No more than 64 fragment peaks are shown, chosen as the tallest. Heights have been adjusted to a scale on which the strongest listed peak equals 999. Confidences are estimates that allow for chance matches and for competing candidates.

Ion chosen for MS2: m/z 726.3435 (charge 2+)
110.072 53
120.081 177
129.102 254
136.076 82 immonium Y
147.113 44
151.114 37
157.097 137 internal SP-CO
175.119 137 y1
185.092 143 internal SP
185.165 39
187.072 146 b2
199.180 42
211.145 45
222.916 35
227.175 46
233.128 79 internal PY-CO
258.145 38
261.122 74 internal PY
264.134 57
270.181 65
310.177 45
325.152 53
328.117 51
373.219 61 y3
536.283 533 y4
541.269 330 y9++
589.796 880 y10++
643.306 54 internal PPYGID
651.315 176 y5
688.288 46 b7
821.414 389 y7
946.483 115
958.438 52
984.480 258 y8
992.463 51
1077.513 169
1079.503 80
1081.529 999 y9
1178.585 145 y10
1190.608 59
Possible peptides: {"ADSPPYGIDYPTR": "confident, 99%"}
PTMs: none | Chemical formula: C65H94N16O22 | Calculated monoisotopic mass: 1450.6729 Da | Error: -0.3 ppm | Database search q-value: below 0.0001 | Organism: Solanum lycopersicum | Observed mass: 1450.672 Da

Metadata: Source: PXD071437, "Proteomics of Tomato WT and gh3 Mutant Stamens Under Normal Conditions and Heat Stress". The sample is from Solanum lycopersicum. Recorded for this sample: strain: Micro-Tom; material: stamens from 10 mm floral buds. The sample was digested using trypsin. The instrument was Q Exactive.